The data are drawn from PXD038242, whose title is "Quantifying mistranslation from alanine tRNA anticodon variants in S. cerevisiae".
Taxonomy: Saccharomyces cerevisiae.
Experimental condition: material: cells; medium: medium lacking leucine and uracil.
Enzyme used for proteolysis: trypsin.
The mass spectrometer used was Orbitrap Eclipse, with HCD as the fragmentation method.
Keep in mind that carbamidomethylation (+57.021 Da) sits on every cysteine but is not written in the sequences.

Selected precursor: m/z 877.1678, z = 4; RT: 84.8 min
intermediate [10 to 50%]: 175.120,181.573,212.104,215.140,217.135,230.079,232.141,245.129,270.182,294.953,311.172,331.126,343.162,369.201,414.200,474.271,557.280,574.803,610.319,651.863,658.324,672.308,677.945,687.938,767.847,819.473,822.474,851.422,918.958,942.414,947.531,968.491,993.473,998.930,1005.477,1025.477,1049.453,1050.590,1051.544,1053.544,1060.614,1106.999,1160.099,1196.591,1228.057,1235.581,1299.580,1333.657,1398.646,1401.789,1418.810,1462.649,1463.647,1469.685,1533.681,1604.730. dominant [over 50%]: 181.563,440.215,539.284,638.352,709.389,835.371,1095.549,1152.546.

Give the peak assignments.
y1 = 175.120, b2 = 212.104, internal-IT = 215.140, internal-PF-CO = 217.135, internal-ND = 230.079, y2 = 232.141, internal-PF = 245.129, internal-VVA = 270.182, b3 = 311.172, internal-TND = 331.126, internal-NVE = 343.162, y3 = 369.201, internal-ALND = 414.200, b4 = 440.215, b5 = 539.284, y5 = 557.280, b6 = 638.352, y6 = 672.308, b7 = 709.389, b8 = 822.474, y7 = 835.371, y16++ = 998.930, y8 = 1005.477, y17++ = 1049.453, b10 = 1051.544, y9 = 1152.546, y20++ = 1228.057, y10-CH4SO = 1235.581, y10 = 1299.580, y11-CH4SO = 1398.646, y11 = 1462.649, y11 M+1 = 1463.647, y12-CH4SO = 1469.685, y12 = 1533.681, y13 = 1604.730

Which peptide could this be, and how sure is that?
PNVEVVALNDPFITNDYAAYM[+15.9949]FK[+42.0106]YDSTHGR, 99%

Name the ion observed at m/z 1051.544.
The ion b10 accounts for m/z 1051.544: the first 10 residues (PNVEVVALND), charge 1+.

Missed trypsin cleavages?
It has none.

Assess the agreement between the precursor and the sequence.
The deviation from the calculated m/z of 877.1647 is +3.6 ppm.